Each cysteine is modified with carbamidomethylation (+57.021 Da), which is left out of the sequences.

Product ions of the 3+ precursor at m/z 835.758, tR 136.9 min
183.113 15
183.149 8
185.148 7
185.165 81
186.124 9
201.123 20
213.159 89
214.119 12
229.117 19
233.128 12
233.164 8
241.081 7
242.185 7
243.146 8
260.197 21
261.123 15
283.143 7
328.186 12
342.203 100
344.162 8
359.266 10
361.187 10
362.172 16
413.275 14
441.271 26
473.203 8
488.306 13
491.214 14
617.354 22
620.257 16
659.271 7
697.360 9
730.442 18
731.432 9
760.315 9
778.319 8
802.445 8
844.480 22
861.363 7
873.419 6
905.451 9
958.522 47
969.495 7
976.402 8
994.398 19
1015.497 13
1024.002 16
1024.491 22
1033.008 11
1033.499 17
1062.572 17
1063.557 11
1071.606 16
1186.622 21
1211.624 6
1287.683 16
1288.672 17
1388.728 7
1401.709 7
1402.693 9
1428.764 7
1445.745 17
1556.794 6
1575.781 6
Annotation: 260.197: y2 +LK; 359.266: y3 +V; 488.306: y4 +E; 617.354: y5 +E; 730.442: y6 +L; 844.480: y7 +N; 958.522: y8 +N; 1071.606: y9 +L; 1287.683: y11 +TD; 1388.728: y12 +T; 1445.745: y13 +G; 1033.008: y18^2+; 213.159: b2 +IV; 342.203: b3 +E; 441.271: b4 +V; 242.185: y2-18; 1556.794: y14-18; 1024.002: y18-18^2+; 1024.491: y18-17^2+; 185.165: a2; 413.275: a4; 201.123: int. VE-28; 229.117: int. VE; 233.128: int. PY-28; 261.123: int. PY; 328.186: int. VEV; 344.162: int. PYT-18; 362.172: int. PYT; 491.214: int. PYTE; 620.257: int. PYTEE
Peptide: IVEVPYTEEGTTDLNNLEEVLK [0.99]
Modifications: none
Elemental formula: C110H177N25O41
Bonds covered: 14 of 21
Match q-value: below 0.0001
Neutral mass: 2504.252 Da

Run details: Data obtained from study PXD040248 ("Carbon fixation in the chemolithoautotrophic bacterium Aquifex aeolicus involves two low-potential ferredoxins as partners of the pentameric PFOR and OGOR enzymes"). The sample derives from Aquifex aeolicus. Recorded for this sample: strain: VF5; material: cells; medium: SME mineral medium with H2/CO2 and thiosulfate; time: late exponential phase; extract: soluble fraction. The digesting enzyme was trypsin. Spectra from Q Exactive, fragmentation method HCD.